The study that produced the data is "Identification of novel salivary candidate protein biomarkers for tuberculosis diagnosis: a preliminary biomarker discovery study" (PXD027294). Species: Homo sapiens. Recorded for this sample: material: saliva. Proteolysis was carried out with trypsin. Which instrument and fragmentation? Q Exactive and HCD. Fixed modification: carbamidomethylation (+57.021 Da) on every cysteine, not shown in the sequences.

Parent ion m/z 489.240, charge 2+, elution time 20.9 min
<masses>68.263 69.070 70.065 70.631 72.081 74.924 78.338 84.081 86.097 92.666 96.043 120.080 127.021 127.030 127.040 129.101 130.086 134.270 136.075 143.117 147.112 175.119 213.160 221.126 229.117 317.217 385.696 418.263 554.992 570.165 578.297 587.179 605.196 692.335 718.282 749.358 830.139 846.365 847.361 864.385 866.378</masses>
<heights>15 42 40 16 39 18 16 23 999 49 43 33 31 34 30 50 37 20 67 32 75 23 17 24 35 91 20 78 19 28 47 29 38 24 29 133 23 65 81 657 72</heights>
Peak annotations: 84.081 (Imm-K-NH3), 86.097 (Imm-L/I), 129.101 (y1-H2O), 130.086 (y1-NH3), 147.112 (y1), 229.117 (b2), 317.217 (y3), 418.263 (y4), 578.297 (y5), 692.335 (y6), 718.282 (b7), 749.358 (y7), 846.365 (y8-H2O), 847.361 (y8-NH3), 864.385 (y8)
Assignment: IN(+0.98)GNCTGIK
Probability correct: 99%
Other possibilities: none
Calculated mass: 976.4648 Da | Intensity explained: 75% | Bond coverage: 8 of 8 | Neutral mass: 976.465 Da